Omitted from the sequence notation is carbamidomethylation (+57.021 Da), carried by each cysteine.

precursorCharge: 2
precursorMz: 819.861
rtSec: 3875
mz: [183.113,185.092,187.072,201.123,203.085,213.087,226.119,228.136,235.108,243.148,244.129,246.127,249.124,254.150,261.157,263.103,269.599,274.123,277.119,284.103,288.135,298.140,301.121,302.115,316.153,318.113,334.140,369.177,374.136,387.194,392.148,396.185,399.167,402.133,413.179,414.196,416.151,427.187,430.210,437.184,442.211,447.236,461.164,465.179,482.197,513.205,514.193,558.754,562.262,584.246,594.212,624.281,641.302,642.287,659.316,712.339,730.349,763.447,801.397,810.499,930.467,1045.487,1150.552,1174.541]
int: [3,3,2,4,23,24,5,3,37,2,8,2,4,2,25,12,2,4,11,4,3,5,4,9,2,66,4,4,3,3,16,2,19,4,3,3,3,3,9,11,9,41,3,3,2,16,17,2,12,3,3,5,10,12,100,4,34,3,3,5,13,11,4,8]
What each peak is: [(659.316, "y5+"), (318.113, "b3+"), (447.236, "y3+"), (235.108, "internal DF-CO"), (730.349, "y6+"), (261.157, "y2+"), (213.087, "internal PD"), (203.085, "b2+"), (399.167, "internal PDW"), (392.148, "internal DFE"), (513.205, "internal PDWN"), (930.467, "y8+"), (642.287, "y5-NH3+"), (562.262, "y4+"), (263.103, "internal DF"), (277.119, "internal FE"), (437.184, "a4+"), (1045.487, "y9+"), (641.302, "y5-H2O+"), (430.210, "y3-NH3+"), (302.115, "internal DW"), (1174.541, "y10+"), (244.129, "y2-NH3+"), (298.140, "internal DSL-H2O"), (249.124, "internal FE-CO"), (334.140, "internal ADF"), (712.339, "y6-H2O+"), (201.123, "internal SL"), (185.092, "internal PD-CO"), (594.212, "b5+"), (183.113, "internal SL-H2O"), (374.136, "internal DFE-H2O"), (465.179, "b4+"), (316.153, "internal DSL"), (187.072, "internal AD")]
Candidate sequences:
1. MADFEDSLAPDWNK (confidence 99%)
Mods: none | Elemental formula: C72H103N17O25S | Theoretical neutral mass: 1637.7032 Da | Share of listed intensity explained: 84% | Bonds covered: 10 of 13 | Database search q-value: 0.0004 | Specificity: one end was not made by the enzyme

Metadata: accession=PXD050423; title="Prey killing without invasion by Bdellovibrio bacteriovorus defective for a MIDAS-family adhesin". The proteins had been digested by trypsin. Mass spectrometer: Q Exactive. Fragmentation method: HCD.